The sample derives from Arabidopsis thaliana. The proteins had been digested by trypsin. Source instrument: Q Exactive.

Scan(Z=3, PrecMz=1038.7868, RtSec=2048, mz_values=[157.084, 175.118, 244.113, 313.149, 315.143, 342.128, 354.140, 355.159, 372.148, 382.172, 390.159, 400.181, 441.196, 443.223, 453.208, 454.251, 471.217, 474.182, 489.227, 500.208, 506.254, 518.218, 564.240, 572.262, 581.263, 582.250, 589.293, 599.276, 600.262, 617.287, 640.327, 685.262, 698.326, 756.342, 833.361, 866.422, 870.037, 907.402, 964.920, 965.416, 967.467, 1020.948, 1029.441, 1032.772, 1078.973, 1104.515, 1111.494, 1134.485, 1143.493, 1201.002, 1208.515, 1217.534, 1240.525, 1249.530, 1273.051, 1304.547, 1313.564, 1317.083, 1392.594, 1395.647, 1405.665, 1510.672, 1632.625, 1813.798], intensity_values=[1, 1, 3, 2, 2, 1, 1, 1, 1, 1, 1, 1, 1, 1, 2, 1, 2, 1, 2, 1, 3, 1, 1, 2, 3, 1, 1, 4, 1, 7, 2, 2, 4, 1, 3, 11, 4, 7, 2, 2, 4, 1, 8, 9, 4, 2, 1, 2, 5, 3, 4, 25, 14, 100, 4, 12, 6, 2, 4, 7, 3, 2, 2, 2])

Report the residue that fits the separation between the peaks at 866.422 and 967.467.
Gap 101.045: threonine (T), residue mass 101.048.

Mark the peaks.
175.118  y(1)
313.149  b(4)-H2O
342.128  internal PDE
400.181  b(5)-H2O
441.196  internal PDEV
454.251  y(4)
471.217  b(6)-H2O
489.227  b(6)
589.293  a(7)
599.276  b(7)-H2O
600.262  b(7)-NH3
617.287  b(7)
640.327  y(5)
685.262  internal PDEVED
698.326  y(12)^2
866.422  y(7)
907.402  y(16)^2
964.920  y(17)^2
965.416  y(17)^2 isotope
967.467  y(8)
1029.441  y(18)^2
1032.772  precursor-H2O^3
1078.973  y(19)^2
1111.494  y(20)-CH4SO^2
1134.485  y(20)-H2O^2
1143.493  y(20)^2
1201.002  y(21)^2
1217.534  y(22)-CH4SO^2
1240.525  y(22)-H2O^2
1249.530  y(22)^2
1304.547  y(23)-H2O^2
1313.564  y(23)^2
1392.594  y(25)^2
1395.647  y(12)
1510.672  y(13)
1813.798  y(16)

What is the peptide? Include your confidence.
  VGSSSAQPDEVEDGM(ox)VDGSFHTPEWHAAR, secure, 99%

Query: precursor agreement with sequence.
The deviation from the calculated m/z of 1038.7880 is -1.1 ppm.

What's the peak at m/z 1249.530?
m/z 1249.530: y(22)^2, the last 22 residues (PDEVEDGMVDGSFHTPEWHAAR), charge 2+.

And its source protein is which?
At3g59800 (F24G16.70, Q9M1Z4), residues 15 to 43 (not unique: other genes encoding it, 3).